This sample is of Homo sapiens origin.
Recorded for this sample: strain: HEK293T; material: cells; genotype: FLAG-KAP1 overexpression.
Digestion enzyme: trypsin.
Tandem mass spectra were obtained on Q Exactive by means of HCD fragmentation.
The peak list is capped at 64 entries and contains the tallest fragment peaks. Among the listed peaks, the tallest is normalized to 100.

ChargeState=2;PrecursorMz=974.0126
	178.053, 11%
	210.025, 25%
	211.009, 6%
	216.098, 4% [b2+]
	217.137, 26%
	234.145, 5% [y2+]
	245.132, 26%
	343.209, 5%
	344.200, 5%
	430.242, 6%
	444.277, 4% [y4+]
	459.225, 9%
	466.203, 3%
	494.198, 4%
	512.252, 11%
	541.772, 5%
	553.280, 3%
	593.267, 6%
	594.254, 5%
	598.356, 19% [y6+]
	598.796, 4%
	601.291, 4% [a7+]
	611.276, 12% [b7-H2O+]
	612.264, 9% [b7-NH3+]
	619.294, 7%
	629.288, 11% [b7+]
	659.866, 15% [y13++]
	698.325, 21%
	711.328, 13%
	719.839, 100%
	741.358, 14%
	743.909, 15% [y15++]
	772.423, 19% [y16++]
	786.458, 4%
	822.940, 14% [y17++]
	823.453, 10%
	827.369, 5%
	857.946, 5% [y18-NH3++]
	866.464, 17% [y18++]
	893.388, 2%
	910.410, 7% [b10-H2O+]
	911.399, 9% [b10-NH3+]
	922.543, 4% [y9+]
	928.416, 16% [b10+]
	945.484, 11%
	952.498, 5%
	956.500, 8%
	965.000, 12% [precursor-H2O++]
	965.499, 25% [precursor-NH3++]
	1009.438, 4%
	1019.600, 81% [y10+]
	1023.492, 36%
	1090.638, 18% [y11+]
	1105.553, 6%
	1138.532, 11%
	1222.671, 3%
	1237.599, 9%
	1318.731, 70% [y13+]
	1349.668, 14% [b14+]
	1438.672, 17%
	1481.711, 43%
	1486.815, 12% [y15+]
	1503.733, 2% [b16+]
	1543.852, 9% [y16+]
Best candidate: TNSTGPAPMAPPRAPGPLSK
Reliability: 99%
Molecular formula: C84H139N25O26S
Monoisotopic mass: 1946.0044 Da
Error: +3.2 ppm
Share of listed intensity explained: 47%
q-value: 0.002
Source protein: Transcription intermediary factor 1-beta (TRIM28, Q13263)
Residues: 415-434